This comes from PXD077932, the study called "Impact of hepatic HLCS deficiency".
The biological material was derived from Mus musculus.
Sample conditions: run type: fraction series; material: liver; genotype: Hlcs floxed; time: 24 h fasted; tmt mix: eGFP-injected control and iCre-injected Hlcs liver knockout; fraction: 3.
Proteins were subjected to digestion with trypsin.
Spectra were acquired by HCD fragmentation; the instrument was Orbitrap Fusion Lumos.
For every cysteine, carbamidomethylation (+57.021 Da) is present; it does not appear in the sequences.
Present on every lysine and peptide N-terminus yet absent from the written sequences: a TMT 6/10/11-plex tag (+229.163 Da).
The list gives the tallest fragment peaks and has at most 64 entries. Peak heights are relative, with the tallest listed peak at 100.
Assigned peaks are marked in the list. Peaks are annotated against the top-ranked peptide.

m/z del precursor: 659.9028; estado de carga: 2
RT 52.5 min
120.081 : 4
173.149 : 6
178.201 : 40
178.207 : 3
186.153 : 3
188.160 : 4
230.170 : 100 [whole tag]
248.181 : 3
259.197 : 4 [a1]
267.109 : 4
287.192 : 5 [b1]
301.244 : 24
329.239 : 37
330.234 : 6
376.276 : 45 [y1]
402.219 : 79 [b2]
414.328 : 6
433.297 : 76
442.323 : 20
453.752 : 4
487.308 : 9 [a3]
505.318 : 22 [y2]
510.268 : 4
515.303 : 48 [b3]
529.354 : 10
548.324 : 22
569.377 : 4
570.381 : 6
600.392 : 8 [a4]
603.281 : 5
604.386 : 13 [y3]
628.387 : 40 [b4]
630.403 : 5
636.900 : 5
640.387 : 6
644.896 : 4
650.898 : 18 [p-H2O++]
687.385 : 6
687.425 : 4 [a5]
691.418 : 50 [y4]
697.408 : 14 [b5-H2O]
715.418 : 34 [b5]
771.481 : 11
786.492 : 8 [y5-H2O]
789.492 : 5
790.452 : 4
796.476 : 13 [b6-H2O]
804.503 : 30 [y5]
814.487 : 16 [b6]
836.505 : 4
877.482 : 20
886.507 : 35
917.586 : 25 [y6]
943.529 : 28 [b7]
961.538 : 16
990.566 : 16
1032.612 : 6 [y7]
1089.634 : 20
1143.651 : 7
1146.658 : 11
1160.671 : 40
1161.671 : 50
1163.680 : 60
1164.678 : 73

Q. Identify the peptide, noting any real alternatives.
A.
1. GDIISVEK | very strong, 99%

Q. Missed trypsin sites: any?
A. No.